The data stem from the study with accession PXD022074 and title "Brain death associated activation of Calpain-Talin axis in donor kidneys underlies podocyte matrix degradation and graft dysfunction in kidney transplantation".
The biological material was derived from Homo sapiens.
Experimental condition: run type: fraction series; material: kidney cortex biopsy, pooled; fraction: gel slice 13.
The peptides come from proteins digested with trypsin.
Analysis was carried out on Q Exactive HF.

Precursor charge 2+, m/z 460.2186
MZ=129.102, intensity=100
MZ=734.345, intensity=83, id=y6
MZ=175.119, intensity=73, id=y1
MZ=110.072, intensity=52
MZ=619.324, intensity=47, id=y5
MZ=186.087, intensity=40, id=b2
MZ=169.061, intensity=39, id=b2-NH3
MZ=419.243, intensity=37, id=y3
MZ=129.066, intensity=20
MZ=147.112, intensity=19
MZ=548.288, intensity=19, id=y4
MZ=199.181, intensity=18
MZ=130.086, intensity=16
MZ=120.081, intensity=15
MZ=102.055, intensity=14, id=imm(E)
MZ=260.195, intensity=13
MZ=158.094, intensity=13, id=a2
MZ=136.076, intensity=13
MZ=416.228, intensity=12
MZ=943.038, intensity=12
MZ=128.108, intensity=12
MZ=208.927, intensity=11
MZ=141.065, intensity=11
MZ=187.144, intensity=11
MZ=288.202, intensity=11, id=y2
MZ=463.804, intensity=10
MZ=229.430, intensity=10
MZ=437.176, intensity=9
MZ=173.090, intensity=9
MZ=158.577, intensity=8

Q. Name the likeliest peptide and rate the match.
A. GQDAEMLR - 0.99

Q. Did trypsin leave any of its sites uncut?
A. None present.

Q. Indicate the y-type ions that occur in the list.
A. y1, y2, y3, y4, y5 and y6.